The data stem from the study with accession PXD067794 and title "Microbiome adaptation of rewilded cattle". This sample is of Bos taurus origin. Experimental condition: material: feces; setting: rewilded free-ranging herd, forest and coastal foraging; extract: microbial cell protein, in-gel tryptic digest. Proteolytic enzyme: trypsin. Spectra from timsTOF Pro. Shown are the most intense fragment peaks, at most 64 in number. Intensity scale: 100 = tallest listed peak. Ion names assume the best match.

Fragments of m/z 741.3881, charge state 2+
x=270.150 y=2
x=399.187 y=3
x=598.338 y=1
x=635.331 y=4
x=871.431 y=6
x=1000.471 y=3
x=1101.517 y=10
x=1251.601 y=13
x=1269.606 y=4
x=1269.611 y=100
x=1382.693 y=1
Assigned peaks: 399.187 = internal-PATE, 598.338 = y4, 871.431 = y7, 1000.471 = y8, 1101.517 = y9, 1251.601 = y11-H2O, 1269.611 = y11, 1382.693 = y12
Peptide: VIPATEGSEYLFR
Confidence: very strong, 99%
Modifications: none
Molecular formula: C68H104N16O21
Precursor mass error: +3.7 ppm
Matched intensity: 93%
Bond coverage: 6 of 12
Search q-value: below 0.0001
Source protein: Cadherin related family member 2 (CDHR2, A0ABI0NJ88)
Organism: Bos taurus
Precursor neutral mass: 1480.762 Da